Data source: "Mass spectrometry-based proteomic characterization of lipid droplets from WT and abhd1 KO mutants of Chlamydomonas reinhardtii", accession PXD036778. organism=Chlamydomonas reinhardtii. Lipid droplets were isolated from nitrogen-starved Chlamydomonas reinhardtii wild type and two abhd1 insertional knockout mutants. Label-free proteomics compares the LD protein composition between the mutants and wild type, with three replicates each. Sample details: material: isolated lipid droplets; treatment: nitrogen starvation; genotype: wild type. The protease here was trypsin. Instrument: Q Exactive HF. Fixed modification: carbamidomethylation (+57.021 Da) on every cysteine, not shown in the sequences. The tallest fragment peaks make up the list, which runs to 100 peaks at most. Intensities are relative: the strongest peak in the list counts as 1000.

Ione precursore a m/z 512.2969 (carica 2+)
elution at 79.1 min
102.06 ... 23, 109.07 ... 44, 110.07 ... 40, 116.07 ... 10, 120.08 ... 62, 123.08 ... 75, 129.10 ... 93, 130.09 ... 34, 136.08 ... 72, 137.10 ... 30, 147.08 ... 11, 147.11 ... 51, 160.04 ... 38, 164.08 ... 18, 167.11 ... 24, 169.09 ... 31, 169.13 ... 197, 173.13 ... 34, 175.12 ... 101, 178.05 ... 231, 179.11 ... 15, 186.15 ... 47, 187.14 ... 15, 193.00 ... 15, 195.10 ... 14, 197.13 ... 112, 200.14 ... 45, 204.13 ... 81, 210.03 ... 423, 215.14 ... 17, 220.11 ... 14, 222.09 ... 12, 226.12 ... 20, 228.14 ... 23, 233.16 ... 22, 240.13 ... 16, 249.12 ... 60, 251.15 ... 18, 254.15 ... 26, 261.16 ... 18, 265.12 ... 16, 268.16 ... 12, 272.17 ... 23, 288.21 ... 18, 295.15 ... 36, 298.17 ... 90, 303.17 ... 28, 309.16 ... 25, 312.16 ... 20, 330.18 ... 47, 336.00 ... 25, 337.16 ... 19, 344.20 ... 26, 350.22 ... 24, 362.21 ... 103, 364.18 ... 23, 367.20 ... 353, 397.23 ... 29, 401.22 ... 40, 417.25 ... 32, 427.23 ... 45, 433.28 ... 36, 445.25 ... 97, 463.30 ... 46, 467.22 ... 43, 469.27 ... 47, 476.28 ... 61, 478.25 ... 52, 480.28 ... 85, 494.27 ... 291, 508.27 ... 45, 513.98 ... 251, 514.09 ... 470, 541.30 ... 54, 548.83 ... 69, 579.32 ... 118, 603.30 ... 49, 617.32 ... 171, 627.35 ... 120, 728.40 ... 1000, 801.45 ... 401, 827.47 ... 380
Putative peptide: VPVTFIYGK
Confidence: 99%
Mass error: -0.8 ppm
Bond coverage: 7 of 8
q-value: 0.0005
Protein match: AB hydrolase-1 domain-containing protein (CHLRE_01g000300v5, A0A2K3E4S1)
Residues: 402-410
Observed mass: 1022.579 Da
Annotation: 120.08 (F immonium) | 129.10 (y1-H2O) | 130.09 (y1-NH3) | 136.08 (Y immonium) | 147.11 (y1) | 169.13 (a2) | 197.13 (b2) | 204.13 (y2) | 298.17 (int. PVT) | 344.20 (int. TFI-H2O) | 362.21 (int. TFI) | 367.20 (y3) | 445.25 (int. PVTF) | 480.28 (y4) | 627.35 (y5) | 728.40 (y6) | 827.47 (y7)